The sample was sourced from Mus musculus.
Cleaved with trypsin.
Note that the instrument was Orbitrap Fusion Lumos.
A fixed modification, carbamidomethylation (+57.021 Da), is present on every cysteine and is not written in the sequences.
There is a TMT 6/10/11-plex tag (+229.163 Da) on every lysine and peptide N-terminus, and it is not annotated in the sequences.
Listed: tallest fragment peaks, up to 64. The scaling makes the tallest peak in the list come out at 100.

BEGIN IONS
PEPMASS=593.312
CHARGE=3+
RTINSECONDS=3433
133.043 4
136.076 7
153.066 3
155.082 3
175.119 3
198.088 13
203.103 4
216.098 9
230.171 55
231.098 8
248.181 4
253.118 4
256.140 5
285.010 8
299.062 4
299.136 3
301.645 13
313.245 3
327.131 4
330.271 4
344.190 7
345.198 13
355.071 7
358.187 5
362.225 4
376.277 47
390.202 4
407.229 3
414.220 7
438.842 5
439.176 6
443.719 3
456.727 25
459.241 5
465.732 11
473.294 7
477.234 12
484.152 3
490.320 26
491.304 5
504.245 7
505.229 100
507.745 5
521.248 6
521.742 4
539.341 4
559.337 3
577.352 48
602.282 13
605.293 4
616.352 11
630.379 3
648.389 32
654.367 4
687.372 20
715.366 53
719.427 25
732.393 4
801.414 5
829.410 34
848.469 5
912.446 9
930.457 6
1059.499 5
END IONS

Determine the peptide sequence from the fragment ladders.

Precursor m/z = 593.312, charge = 3+, neutral mass = 1776.914 Da.

For the y series, read from the C-terminus and start from water plus a proton (19.018):
y1 376.277: +357.259 = K(+229.16)
y2 490.320: +114.043 = N
y3 577.352: +87.032 = S
y4 648.389: +71.037 = A
y5 719.427: +71.038 = A
y6 848.469: +129.042 = E
Going from the last y ion to the whole peptide (MH+): 929.45 = an open gap

b series from the N-terminal end, starting value H+ (1.007):
b1 345.198: +344.191 = D with the terminal +229.16
b2 505.229: +160.031 = C(+57.02)
b3 602.282: +97.053 = P
b4 715.366: +113.084 = L/I
b5 829.410: +114.044 = N
b6 930.457: +101.047 = T
b7 1059.499: +129.042 = E

Matched to DCPLNTEAASNK, 1776.908 Da calc. The ladders do not distinguish L from I.

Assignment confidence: 0.99
Matched peaks:
505.229 → b2
230.171 → intact tag
715.366 → b4
577.352 → y3
376.277 → y1
829.410 → b5
648.389 → y4
490.320 → y2
719.427 → y5
687.372 → a4
602.282 → b3
198.088 → int NT-H2O
345.198 → b1
477.234 → a2
912.446 → b6-H2O
216.098 → int NT
231.098 → int TE
473.294 → y2-NH3
930.457 → b6
848.469 → y6
1059.499 → b7
801.414 → a5
133.043 → Imm-C(cam)
203.103 → int TE-CO
559.337 → y3-H2O
630.379 → y4-H2O